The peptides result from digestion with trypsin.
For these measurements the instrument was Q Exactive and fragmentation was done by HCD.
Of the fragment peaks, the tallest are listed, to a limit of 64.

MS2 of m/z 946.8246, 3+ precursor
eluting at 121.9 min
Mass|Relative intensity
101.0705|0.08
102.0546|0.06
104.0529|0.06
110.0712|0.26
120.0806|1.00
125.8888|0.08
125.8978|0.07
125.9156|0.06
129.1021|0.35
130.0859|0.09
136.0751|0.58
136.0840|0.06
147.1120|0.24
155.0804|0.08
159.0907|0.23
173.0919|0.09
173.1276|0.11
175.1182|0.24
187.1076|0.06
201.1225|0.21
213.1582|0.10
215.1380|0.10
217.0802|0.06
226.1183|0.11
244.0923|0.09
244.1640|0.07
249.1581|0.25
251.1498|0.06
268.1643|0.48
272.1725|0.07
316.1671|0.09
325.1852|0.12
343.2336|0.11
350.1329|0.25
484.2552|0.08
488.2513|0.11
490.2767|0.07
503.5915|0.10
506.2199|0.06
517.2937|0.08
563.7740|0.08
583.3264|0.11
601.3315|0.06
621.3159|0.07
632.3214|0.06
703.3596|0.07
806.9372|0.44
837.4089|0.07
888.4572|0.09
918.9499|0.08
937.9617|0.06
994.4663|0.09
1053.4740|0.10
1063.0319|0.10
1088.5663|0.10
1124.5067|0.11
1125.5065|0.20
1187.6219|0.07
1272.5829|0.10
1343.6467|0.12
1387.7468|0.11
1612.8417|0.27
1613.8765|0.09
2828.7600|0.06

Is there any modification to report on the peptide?
No.

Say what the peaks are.
y1 +K = 147.1120; y3 +PV = 343.2336; y5 +SS = 517.2937; y6 +D = 632.3214; y7 +A = 703.3596; y10 +AWK = 1088.5663; y11 +V = 1187.6219; y13 +VT = 1387.7468; y16 +PGA = 1612.8417; y16^2 = 806.9372; y17^2 +Y = 888.4572; y20^2 +SDF = 1063.0319; b2 +AT = 173.0919; b5 +LVC = 488.2513; b6 +L = 601.3315; y1-18 = 129.1021; y1-17 = 130.0859; b2-18 = 155.0804; b3-18 = 268.1643; b6-18 = 583.3264; internal IS-28 = 173.1276; internal IS = 201.1225; internal LV = 213.1582; internal TL = 215.1380; internal PGA = 226.1183; internal LVC = 316.1671; internal PGAV = 325.1852; internal SDF = 350.1329; immonium F = 120.0806; immonium Y = 136.0751; immonium W = 159.0907

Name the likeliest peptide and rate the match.
ATLVCLISDFYPGAVTVAWKADSSPVK
Certainty: 99%

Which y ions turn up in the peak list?
y1, y3, y5, y6, y7, y10, y11, y13, y16, y17 and y20.